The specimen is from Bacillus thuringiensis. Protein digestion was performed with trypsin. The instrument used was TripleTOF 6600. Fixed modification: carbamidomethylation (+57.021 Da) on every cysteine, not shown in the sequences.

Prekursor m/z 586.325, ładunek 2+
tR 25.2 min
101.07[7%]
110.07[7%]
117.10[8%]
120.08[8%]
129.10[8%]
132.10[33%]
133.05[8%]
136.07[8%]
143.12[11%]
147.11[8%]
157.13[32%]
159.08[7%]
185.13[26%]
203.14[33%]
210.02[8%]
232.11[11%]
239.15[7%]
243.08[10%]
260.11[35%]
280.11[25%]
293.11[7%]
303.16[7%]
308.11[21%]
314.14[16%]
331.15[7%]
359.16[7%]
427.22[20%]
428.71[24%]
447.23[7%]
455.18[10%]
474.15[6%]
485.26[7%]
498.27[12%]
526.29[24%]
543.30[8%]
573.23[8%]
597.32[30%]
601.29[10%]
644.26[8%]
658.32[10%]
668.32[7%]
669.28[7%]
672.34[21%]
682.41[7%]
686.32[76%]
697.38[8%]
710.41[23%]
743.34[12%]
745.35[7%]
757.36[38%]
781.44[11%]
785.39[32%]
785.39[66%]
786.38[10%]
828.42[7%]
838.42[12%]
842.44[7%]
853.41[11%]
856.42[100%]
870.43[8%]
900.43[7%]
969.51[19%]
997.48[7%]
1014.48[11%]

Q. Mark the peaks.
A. [(132.10, "y1"), (203.14, "y2"), (260.11, "b2"), (573.23, "b5"), (686.32, "b6"), (785.39, "b7"), (856.42, "b8"), (969.51, "b9"), (838.42, "b8-H2O"), (232.11, "a2"), (658.32, "a6"), (427.22, "int PTDI"), (526.29, "int PTDIV"), (597.32, "int PTDIVA")]

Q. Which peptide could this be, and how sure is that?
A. VCPTDIVAIAI
Probability correct: 0.99
Also possible: none

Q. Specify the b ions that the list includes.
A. b2, b5, b6, b7, b8 and b9.